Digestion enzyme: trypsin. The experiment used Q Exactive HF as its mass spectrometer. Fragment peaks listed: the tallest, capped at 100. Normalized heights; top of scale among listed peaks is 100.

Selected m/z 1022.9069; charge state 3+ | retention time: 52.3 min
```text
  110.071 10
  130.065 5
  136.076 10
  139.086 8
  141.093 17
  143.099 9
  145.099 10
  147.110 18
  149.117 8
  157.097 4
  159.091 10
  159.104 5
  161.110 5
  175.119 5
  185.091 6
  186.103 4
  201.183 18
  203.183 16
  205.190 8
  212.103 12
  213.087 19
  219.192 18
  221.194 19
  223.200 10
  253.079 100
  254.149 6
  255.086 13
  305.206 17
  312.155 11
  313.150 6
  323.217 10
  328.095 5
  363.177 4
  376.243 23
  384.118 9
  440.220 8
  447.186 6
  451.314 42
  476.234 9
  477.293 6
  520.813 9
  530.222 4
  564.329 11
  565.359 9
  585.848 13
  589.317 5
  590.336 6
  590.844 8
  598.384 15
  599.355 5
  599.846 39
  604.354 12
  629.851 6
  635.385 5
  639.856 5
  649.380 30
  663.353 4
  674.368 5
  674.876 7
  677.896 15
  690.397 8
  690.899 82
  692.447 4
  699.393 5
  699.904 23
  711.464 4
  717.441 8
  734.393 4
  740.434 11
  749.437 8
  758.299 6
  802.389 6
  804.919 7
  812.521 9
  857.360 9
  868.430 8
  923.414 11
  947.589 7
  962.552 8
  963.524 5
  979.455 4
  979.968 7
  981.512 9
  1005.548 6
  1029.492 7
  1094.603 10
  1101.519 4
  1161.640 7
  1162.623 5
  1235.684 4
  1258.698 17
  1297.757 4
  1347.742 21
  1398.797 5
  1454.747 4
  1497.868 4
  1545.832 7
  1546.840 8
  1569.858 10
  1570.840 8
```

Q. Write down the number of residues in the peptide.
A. Residue count: 20.

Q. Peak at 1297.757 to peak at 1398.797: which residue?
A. The residue mass of threonine (T) is 101.048, which matches the gap of 101.040.

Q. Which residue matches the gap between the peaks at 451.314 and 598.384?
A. Observed 147.070, residue mass 147.068, matched to phenylalanine (F).

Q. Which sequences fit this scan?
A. [iTRAQ8plex]-K[iTRAQ8plex]SSESAVTVPDVPSFDTLFK[iTRAQ8plex]
Reliability: confident, 99%

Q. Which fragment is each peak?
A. 690.899 b8-H2O 2+, 451.314 y1, 599.846 b6 2+, 649.380 b7 2+, 699.904 b8 2+, 1258.698 y8, 598.384 y2, 564.329 b5 2+, 740.434 b9-H2O 2+, 312.155 int(VPD), 1569.858 y11, 812.521 y4, 520.813 b4 2+, 590.844 b6-H2O 2+, 749.437 b9 2+, 1161.640 y7, 1005.548 y16-NH3 2+, 629.851 y8 2+, 447.186 int(PSFD), 1398.797 b8, 1497.868 b9, 1297.757 b7, 711.464 y3

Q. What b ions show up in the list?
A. b4, b5, b6, b7, b8 and b9.